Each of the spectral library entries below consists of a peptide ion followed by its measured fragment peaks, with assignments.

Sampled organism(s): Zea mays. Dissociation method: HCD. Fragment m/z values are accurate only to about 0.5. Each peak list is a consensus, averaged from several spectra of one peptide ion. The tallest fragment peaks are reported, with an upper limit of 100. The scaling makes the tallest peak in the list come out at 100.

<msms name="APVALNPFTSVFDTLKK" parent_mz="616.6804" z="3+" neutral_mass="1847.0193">
<mz_array>245.15 364.18 382.27 452.35 489.40 495.40 538.42 567.41 593.30 604.44 605.36 642.14 645.43 663.46 690.21 752.54 850.60 893.61 937.63 938.64 980.58 1020.65 1038.66 1039.67 1185.75 1264.79 1265.77 1282.77 1283.76 1396.85 1397.92</mz_array>
<intensity_array>11.1 13.5 6.5 17.6 30.7 43.4 5.6 21.4 15.4 25.3 9.1 59.0 5.0 15.6 15.8 25.1 28.9 5.9 72.6 24.0 8.3 8.9 100.0 37.4 15.4 12.7 6.4 57.8 28.8 9.6 4.4</intensity_array>
<assignment>"y4++" "" "" "b5" "y4" "" "a6" "" "y10++ or y16+++" "y5" "y5 isotope" "y11++" "b7-H2O" "b7" "y12-H2O++" "" "y7" "b9-H2O" "y8" "y8 isotope" "b10-H2O" "y9-H2O" "y9" "y9 isotope" "y10" "y11-H2O" "" "y11" "y11 isotope" "y12" "y12 isotope"</assignment>
</msms>
How sure: 99%

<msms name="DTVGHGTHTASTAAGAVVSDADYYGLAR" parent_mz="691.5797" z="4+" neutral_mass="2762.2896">
<mz_array>129.30 135.97 157.08 159.10 171.22 175.15 185.14 187.21 199.18 203.11 213.14 215.19 229.18 246.18 274.14 298.24 302.18 389.24 399.31 416.34 417.34 441.37 455.64 467.44 480.49 484.42 489.39 492.61 523.98 532.69 533.46 552.54 561.50 562.40 565.33 565.98 574.54 575.52 579.50 580.48 583.51 596.63 600.69 601.38 605.04 610.06 611.02 619.02 620.05 645.63 652.52 654.60 655.50 660.71 661.48 665.59 668.79 669.56 670.48 674.12 675.01 683.18 684.06 684.96 700.70 704.58 705.49 709.63 710.54 718.65 719.56 742.49 743.48 744.54 754.15 768.22 769.18 784.49 857.50 858.56 859.52 911.74 913.68 914.65 928.57 929.59 932.55 933.61 984.58 985.59 1043.53 1044.56 1045.65 1085.61 1112.63 1130.60 1131.58 1132.58 1229.65 1230.65</mz_array>
<intensity_array>7.0 19.8 6.8 4.2 4.5 11.6 8.9 5.4 3.7 5.4 4.3 5.2 3.9 5.5 3.7 3.6 5.1 4.5 4.0 19.3 5.2 3.6 3.8 3.7 4.9 4.3 5.1 3.9 6.9 4.4 4.1 5.2 4.6 4.0 7.1 6.1 19.8 5.3 20.7 10.2 10.7 3.9 4.5 5.0 4.7 25.6 6.0 23.2 5.3 6.8 4.5 25.6 6.8 4.6 4.9 3.8 4.7 5.8 4.3 16.6 4.7 100.0 20.8 3.8 4.3 14.7 5.4 13.0 5.0 81.3 21.8 27.6 12.3 4.7 6.4 19.8 6.0 4.9 26.3 15.9 4.3 4.5 7.4 4.0 20.4 10.7 3.9 3.6 11.6 3.8 14.7 9.2 3.7 8.1 3.7 32.1 22.1 6.5 7.6 5.0</intensity_array>
<assignment>"" "" "" "" "" "y1" "" "" "b2-H2O" "" "" "" "y2-NH3" "y2" "" "b3-H2O" "" "" "y4-NH3" "y4" "y4 isotope" "" "" "" "" "" "" "" "" "" "" "" "" "" "" "" "b19+++ or b12-H2O++" "" "y5" "y5 isotope" "b12++" "" "" "" "" "" "" "b13++" "" "" "" "b14++" "" "" "" "" "" "" "" "b15-H2O++" "" "b15++" "" "" "" "" "" "b16-H2O++" "" "b16++" "" "y6" "y6 isotope" "" "" "b17++" "" "" "y7" "y7 isotope" "" "" "" "" "y8" "" "" "" "" "" "y9" "y9 isotope" "" "" "y10-H2O" "y10" "y10 isotope" "" "y11" "y11 isotope"</assignment>
</msms>
How sure: 99%